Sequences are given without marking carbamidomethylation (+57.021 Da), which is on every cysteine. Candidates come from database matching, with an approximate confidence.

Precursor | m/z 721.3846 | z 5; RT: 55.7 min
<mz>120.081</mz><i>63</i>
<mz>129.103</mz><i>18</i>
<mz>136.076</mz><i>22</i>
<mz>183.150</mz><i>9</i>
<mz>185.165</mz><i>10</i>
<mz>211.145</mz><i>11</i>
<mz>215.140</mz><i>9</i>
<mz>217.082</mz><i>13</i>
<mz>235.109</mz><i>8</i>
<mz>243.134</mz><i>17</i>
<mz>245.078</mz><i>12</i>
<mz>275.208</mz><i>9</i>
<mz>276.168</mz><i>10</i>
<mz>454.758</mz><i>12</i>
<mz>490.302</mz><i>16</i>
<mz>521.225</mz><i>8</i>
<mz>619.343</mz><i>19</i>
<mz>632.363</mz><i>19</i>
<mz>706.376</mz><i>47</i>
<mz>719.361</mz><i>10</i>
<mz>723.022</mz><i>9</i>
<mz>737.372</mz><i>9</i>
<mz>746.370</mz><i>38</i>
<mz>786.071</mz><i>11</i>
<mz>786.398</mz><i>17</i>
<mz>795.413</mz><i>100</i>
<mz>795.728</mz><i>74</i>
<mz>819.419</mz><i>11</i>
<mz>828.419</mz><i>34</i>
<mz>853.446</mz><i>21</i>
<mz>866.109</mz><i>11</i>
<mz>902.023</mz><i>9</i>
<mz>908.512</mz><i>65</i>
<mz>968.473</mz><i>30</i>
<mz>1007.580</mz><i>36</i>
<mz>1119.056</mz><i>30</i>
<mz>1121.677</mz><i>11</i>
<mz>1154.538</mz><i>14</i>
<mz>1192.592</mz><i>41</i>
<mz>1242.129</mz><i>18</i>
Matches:
  DEGGKAFFKGAWSNVLRGMGGAFVLVLYDEIKK | weak, 45%
  DEGGKAFFKGAWSNVLRGMGGAFVLVLYDELKK | weak, 45%
I/L variants: identical fragment masses.
Annotation (best match): F immonium 120.081; y(1)-H2O 129.103; Y immonium 136.076; internal EI-CO 215.140; a(2) 217.082; b(5)-H2O 2+ 235.109; internal EI 243.134; b(2) 245.078; y(2) 275.208; y(7) 2+ 454.758; internal LYDE 521.225; y(5) 632.363; b(22) 3+ 746.370; b(24) 3+ 828.419; b(25) 3+ 866.109; y(7) 908.512; y(8) 1007.580; b(22) 2+ 1119.056; b(23) 2+ 1192.592; b(24) 2+ 1242.129

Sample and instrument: organism=Homo sapiens. For digestion, trypsin was used. How were the ions fragmented? By HCD.